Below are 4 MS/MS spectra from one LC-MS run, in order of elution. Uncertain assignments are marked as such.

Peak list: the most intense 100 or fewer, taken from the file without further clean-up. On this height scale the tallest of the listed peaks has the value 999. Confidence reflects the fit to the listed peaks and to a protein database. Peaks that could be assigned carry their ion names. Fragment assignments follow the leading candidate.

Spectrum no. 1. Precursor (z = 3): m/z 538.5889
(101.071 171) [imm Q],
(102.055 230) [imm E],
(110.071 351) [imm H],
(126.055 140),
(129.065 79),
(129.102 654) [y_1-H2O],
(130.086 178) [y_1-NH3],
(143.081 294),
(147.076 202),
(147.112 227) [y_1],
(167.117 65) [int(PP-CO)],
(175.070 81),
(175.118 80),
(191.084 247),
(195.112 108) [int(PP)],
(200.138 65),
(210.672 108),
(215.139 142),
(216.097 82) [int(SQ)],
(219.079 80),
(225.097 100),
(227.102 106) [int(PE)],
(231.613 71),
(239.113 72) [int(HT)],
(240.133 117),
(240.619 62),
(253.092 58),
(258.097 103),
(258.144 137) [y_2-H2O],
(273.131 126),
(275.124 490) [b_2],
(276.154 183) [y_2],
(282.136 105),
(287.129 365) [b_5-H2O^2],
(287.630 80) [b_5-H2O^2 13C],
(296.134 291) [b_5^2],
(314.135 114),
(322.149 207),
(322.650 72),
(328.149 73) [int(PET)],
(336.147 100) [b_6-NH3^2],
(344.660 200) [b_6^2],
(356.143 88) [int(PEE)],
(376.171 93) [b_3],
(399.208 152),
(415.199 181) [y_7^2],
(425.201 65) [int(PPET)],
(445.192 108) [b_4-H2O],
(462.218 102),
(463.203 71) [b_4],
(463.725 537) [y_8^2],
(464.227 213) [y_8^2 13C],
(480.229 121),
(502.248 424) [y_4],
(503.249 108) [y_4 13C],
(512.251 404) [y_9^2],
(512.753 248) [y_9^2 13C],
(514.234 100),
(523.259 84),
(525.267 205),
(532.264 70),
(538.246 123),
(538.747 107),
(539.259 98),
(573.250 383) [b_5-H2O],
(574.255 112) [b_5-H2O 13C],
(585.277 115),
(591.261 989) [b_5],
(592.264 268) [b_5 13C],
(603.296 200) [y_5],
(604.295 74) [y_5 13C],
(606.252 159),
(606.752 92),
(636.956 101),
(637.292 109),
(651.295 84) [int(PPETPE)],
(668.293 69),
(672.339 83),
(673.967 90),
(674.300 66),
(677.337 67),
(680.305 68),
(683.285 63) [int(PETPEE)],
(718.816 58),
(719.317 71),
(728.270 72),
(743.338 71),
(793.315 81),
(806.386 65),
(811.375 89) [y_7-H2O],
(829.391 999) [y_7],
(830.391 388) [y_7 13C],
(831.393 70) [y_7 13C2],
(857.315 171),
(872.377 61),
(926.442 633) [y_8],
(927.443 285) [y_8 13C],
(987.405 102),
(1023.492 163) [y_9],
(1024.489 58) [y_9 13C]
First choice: HHTSQPPPETPEEK, probability 99%
Calculated monoisotopic mass: 1612.7481 Da; Bonds covered: 10 of 13; Specificity: one end was not made by the enzyme; Residues whose order the peaks leave open: P8-E9, P11-E12

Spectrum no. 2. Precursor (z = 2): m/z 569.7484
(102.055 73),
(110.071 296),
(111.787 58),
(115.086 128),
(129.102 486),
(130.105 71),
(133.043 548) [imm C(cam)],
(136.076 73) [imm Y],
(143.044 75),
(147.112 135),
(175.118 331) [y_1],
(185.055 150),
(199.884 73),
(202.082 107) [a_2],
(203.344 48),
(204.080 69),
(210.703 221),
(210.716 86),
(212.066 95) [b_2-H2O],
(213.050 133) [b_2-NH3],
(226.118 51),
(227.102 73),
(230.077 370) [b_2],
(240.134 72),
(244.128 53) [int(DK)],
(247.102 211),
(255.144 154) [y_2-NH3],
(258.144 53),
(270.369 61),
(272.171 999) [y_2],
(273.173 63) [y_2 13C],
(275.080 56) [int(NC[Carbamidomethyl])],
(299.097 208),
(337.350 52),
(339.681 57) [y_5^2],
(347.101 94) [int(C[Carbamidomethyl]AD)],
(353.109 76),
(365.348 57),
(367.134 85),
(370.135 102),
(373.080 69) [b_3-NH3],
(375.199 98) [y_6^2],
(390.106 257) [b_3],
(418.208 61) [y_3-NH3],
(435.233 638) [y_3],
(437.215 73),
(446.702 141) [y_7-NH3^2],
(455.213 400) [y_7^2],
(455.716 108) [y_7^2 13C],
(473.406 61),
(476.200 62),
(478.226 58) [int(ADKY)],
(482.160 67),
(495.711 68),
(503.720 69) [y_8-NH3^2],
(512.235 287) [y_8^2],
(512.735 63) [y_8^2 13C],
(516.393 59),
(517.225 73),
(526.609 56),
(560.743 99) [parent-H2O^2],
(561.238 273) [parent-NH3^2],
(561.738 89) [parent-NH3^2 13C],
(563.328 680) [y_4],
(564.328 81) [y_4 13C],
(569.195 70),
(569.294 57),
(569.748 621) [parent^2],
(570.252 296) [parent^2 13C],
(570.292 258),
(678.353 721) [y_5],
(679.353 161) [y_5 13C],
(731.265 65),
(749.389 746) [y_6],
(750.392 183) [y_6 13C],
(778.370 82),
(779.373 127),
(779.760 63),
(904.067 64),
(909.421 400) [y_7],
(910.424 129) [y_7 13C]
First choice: DNC[Carbamidomethyl]ADKYPR, probability 99%
Calculated monoisotopic mass: 1137.4873 Da; Bonds covered: 8 of 8; Specificity: one end was not made by the enzyme; Residues whose order the peaks leave open: none

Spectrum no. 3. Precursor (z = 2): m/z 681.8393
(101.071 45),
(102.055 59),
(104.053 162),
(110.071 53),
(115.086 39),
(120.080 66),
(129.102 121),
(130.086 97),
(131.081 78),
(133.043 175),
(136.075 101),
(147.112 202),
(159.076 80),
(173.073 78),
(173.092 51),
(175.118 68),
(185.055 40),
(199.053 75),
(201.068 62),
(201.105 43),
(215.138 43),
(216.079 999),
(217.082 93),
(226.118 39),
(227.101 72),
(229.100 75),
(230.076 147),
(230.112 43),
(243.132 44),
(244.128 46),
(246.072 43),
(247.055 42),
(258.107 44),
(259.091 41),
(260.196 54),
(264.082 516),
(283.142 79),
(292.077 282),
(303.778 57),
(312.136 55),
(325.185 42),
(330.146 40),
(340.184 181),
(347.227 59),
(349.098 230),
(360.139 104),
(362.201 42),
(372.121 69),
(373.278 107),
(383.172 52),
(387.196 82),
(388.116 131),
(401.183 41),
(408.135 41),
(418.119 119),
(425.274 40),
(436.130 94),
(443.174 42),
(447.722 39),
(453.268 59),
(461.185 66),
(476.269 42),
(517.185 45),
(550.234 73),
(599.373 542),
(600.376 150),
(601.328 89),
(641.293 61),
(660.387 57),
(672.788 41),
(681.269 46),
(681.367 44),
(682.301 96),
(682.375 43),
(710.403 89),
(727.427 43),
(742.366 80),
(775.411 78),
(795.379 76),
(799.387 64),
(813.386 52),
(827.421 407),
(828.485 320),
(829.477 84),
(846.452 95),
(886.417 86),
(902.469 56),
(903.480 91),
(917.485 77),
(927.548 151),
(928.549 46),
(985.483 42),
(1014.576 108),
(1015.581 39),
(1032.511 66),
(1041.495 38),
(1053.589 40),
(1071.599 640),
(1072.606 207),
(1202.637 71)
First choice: unknown

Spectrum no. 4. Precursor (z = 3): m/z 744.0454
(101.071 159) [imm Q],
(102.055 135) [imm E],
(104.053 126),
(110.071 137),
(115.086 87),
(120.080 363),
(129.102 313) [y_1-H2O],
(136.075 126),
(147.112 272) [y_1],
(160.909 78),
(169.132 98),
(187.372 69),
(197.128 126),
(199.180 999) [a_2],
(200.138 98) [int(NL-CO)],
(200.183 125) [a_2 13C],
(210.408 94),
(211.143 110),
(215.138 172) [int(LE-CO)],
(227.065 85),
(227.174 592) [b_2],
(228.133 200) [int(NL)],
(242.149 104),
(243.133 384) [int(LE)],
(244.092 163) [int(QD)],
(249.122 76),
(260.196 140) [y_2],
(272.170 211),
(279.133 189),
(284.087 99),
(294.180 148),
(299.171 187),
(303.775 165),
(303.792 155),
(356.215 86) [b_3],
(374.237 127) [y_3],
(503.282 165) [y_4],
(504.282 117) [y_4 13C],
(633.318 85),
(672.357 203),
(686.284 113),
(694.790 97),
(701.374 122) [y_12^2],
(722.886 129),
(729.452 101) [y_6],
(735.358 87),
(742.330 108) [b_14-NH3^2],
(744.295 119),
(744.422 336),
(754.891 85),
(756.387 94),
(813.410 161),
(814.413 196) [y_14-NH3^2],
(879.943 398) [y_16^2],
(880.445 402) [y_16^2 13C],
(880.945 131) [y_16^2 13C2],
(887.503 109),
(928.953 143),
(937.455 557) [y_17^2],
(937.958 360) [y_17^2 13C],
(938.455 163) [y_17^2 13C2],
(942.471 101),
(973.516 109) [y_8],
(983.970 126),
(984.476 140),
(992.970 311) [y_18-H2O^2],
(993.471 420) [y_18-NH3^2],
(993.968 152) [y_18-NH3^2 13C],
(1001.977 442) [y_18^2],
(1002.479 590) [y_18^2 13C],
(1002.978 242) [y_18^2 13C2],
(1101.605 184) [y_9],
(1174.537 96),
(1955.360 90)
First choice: ILEN[Deamidated]GGQDSNVKDELIENLK at M+1, probability 90%
Calculated monoisotopic mass: 2228.1172 Da; Bonds covered: 11 of 19; Residues whose order the peaks leave open: G5-D8, S9-V11, D13-E14

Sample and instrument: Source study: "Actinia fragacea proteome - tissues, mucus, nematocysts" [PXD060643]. The specimen is from Actinia fragacea. The sample: extract: SDT buffer protein extract, trypsin digest. Cleavage enzyme: trypsin. Spectra were recorded on Q Exactive HF using HCD fragmentation.